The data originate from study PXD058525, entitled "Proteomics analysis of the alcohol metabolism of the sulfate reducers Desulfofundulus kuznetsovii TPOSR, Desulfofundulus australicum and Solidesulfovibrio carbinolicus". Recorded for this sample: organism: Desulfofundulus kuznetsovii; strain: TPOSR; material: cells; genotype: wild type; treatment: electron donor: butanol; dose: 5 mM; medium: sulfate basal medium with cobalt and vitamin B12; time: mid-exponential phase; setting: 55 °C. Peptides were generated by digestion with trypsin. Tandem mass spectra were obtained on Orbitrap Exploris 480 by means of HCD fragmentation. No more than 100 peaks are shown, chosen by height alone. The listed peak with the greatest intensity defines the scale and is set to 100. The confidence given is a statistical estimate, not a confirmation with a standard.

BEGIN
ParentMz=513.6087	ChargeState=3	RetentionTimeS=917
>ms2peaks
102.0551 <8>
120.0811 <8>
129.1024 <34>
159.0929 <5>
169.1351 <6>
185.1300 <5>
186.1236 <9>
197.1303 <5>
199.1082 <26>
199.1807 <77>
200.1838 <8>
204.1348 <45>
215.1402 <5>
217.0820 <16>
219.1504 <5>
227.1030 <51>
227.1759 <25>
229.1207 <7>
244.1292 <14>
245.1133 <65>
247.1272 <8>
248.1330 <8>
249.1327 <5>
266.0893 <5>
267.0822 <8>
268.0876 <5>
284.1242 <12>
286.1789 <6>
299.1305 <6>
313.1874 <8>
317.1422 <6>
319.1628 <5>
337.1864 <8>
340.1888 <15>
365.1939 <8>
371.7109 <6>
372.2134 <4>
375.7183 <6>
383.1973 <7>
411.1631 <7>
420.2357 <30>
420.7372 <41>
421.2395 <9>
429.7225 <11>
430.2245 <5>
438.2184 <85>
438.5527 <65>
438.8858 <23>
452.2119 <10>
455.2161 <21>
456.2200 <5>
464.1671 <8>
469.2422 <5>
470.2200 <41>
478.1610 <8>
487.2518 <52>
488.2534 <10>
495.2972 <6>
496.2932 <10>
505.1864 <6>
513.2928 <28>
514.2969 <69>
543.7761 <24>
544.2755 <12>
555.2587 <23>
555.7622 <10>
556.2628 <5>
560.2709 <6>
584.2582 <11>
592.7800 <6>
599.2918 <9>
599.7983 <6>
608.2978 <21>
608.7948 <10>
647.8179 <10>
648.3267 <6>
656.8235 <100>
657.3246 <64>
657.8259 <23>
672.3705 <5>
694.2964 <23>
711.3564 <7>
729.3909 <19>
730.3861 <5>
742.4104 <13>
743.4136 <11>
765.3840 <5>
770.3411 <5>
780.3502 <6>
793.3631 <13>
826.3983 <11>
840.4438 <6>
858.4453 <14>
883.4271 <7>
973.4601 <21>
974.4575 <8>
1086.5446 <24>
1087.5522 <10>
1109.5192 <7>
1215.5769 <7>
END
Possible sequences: {"LLPELDEGGKPADGK": "very strong"}
Modifications: none
Formula: C67H111N17O24
Precursor error: +3.6 ppm
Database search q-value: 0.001
Annotation: 656.8235 y13++, 438.2184 y13+++, 199.1807 a2, 438.5527 y13+++ isotope, 657.3246 y13++ isotope, 487.2518 y5, 204.1348 y2, 129.1024 y1-H2O, 227.1759 b2, 543.7761 y11++, 1086.5446 y11, 438.8858 y13+++ 2nd isotope, 657.8259 y13++ 2nd isotope, 608.2978 y12++, 455.2161 internal PELD, 973.4601 y10, 729.3909 y8, 340.1888 internal LPE, 244.1292 y5++, 284.1242 internal PAD, 544.2755 y11++ isotope, 429.7225 y9++, 584.2582 internal PELDE, 1087.5522 y11 isotope, 647.8179 y13-H2O++, 488.2534 y5 isotope, 608.7948 y12++ isotope, 599.2918 y12-H2O++, 186.1236 y2-H2O, 102.0551 immonium E, 200.1838 a2 isotope, 974.4575 y10 isotope, 1215.5769 y12, 599.7983 y12-H2O++ isotope, 430.2245 y9++ isotope, 469.2422 y5-H2O, 672.3705 y7, 456.2200 internal PELD isotope, 319.1628 y3